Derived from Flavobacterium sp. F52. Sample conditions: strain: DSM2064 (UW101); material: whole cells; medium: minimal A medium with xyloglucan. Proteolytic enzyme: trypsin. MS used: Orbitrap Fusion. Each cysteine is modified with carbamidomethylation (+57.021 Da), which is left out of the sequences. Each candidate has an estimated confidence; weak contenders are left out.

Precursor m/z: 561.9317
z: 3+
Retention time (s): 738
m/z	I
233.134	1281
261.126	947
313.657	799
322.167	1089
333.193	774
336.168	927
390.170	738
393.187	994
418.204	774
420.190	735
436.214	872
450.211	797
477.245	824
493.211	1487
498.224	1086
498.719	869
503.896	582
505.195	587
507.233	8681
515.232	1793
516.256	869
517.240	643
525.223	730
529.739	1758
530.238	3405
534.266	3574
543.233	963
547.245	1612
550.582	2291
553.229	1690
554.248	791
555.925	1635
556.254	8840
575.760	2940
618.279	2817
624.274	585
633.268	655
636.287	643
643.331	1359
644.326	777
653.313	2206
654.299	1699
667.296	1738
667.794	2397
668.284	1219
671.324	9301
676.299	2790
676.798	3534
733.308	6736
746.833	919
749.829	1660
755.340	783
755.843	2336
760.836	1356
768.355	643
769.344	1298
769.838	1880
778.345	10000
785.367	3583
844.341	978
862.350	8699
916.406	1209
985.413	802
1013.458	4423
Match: KGFNSHPMNHGGSWK (secure)
PTMs: none
Chemical formula: C74H106N24O20S
Monoisotopic mass: 1682.7736 Da
Share of listed intensity explained: 60%
Bond coverage: 12 of 14
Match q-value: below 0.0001
Order taken from the database: N4-S5, G12-S13
Ion assignments:
333.193 → b3
336.168 → b6++
393.187 → y7++
450.211 → b8++
477.245 → y4
498.224 → b9-H2O++
498.719 → b9-NH3++
507.233 → b9++
516.256 → b5-H2O
517.240 → b5-NH3
534.266 → b5
555.925 → precursor-H2O+++
556.254 → precursor-NH3+++
575.760 → b10++
624.274 → b12-NH3++
643.331 → a6
653.313 → b6-H2O
654.299 → b6-NH3
667.296 → b13-H2O++
667.794 → b13-H2O++ isotope
671.324 → b6
676.299 → b13++
676.798 → b13++ isotope
749.829 → y13++
769.344 → b14++
769.838 → y14-NH3++
778.345 → y14++
785.367 → y7
916.406 → y8
1013.458 → b9